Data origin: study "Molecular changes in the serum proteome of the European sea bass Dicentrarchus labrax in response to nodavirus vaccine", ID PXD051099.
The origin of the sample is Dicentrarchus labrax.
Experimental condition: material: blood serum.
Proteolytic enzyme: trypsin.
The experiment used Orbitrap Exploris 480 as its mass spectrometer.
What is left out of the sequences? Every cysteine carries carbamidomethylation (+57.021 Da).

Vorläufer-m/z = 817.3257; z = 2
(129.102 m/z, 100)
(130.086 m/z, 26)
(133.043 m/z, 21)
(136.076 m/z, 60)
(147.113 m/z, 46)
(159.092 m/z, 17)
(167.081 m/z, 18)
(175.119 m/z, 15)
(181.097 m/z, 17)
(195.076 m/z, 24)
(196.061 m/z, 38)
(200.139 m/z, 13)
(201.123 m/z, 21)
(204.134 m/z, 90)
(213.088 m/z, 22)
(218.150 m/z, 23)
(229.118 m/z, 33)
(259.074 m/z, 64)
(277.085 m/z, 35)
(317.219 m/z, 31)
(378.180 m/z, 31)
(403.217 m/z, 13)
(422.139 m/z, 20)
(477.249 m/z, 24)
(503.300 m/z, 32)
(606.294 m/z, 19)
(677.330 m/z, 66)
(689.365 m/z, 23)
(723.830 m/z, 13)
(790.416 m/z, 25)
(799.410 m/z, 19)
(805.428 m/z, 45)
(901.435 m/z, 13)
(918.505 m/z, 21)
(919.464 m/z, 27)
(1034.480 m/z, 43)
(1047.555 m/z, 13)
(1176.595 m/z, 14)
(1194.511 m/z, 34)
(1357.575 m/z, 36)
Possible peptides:
1. EM[+15.9949]YCDETGEWIGK, 99%
PTMs: oxidation on M2; Calculated mass: 1632.6436 Da; Intensity explained: 59%; Bonds covered: 9 of 12; From protein: Sushi domain-containing protein (A0A8C4NNZ1); Location: 189-201; Species: Dicentrarchus labrax; Neutral mass: 1632.637 Da; Residues the ladder does not order: E1-M2, D5-E6, G8-E9
Labelled peaks: 129.10 y1-H2O, 130.09 y1-NH3, 133.04 Imm-C(cam), 136.08 Imm-Y, 147.11 y1, 159.09 Imm-W, 204.13 y2, 213.09 b2-CH4SO, 259.07 b2-H2O, 277.09 b2, 317.22 y3, 422.14 b3-H2O, 503.30 y4, 689.37 y6, 790.42 y7, 901.44 y8-H2O, 1034.48 y9, 1194.51 y10, 1357.58 y11